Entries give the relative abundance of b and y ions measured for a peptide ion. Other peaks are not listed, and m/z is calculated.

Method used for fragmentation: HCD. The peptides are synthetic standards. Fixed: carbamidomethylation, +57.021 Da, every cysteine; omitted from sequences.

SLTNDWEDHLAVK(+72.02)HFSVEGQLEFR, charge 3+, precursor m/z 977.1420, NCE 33
175.119 19 y1
201.123 29 b2
226.119 2 y3++
302.171 8 b3
322.187 30 y2
451.230 2 y3
531.241 3 b5
564.314 6 y4
674.836 14 y11++
692.373 4 y5
717.320 2 b6
749.394 36 y6
774.894 9 y12++
859.947 8 y14++
878.437 30 y7
916.489 5 y15++
933.444 4 b15++
976.961 8 b16++
977.505 46 y8
985.018 21 y16++
1042.532 8 y17++
1064.537 100 y9
1098.449 6 b9
1107.053 9 y18++
1183.556 3 b20++
1200.093 18 y19++
1211.605 73 y10
1257.606 10 y20++
1282.570 13 b11
1314.628 9 y21++
1348.664 41 y11
1365.151 7 y22++
1381.638 20 b12
1548.781 18 y12
1581.754 17 b13
1647.849 8 y13
1718.886 13 y14
1831.970 4 y15

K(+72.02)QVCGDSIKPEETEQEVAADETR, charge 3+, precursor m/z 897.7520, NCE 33
175.119 31 y1
276.167 22 y2
329.182 100 b2
405.209 29 y3
428.250 44 b3
520.236 13 y4
591.273 30 y5
662.310 51 y6
761.379 46 y7
802.358 21 y14++
890.421 38 y8
1018.480 25 y9
1248.570 21 y11
1377.613 20 y12
1603.708 78 y14

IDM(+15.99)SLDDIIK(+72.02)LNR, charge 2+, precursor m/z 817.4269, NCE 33
175.119 42 y1
229.118 11 b2
289.162 23 y2
402.246 27 y3
602.362 53 y4
715.446 52 y5
828.530 33 y6
943.557 40 y7
1058.584 100 y8
1171.668 47 y9
1258.700 57 y10

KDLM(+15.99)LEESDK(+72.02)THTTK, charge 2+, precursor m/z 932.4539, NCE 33
147.113 15 y1
244.129 12 b2
504.249 100 b4
617.333 38 b5
1247.575 95 y10
1360.659 31 y11

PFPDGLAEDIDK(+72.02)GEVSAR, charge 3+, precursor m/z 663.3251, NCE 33
175.119 15 y1
245.128 12 b2
246.156 6 y2
333.188 24 y3
409.722 7 y7++
432.257 29 y4
457.208 6 b4
467.235 2 y8++
514.230 5 b5
561.299 19 y5
618.321 100 y6
627.314 22 b6
698.351 8 b7
818.437 33 y7
827.393 9 b8
828.394 4 b15++
872.423 1 y16++
933.464 52 y8
942.420 27 b9
1046.548 5 y9
1055.504 3 b10
1161.575 10 y10
1170.531 10 b11
1290.617 3 y11
1361.654 3 y12

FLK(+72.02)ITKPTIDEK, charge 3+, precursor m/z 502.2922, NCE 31
147.113 100 y1
261.160 35 b2
276.155 76 y2
338.207 3 b5++
351.687 18 y6++
391.182 38 y3
450.781 4 b7++
461.276 58 b3
466.258 24 y8++
504.266 32 y4
522.800 10 y9++
574.360 16 b4
615.361 12 b10++
622.858 72 y10++
679.401 13 y11++
702.367 80 y6
803.503 2 b6
830.462 23 y7
931.509 32 y8
1044.594 10 y9

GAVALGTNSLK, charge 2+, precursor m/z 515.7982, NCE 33
129.066 2 b2
147.113 21 y1
228.134 54 b3
260.197 8 y2
299.171 16 b4
347.229 32 y3
366.716 5 y7++
402.235 7 y8++
461.272 25 y4
562.320 2 y5
570.325 1 b7
732.425 53 y7
771.400 2 b9
803.462 100 y8

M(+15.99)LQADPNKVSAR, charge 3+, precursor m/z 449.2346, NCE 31
175.119 48 y1
246.156 6 y2
261.127 21 b2
280.679 5 y5++
333.188 52 y3
337.701 10 y6++
386.227 100 y7++
432.257 80 y4
443.741 7 y8++
479.259 15 y9++
543.289 24 y10++
560.352 20 y5
575.249 3 b5
599.831 2 y11++
674.394 11 y6
771.447 16 y7
886.474 4 y8
957.511 4 y9

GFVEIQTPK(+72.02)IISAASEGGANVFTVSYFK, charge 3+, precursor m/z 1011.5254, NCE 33
147.113 25 y1
205.097 52 b2
294.181 49 y2
304.166 65 b3
433.208 85 b4
457.245 31 y3
536.787 3 b9++
544.277 98 y4
546.292 38 b5
643.345 27 y5
649.871 5 b11++
674.351 18 b6
744.393 51 y6
775.398 38 b7
891.461 82 y7
990.529 25 y8
1072.567 24 b9
1104.572 46 y9
1129.589 4 y21++
1175.609 20 y10
1185.651 22 b10
1232.631 36 y11
1289.652 100 y12
1298.735 6 b11
1418.695 23 y13
1505.727 38 y14
1576.764 19 y15
1647.801 7 y16
1734.833 15 y17
1847.917 6 y18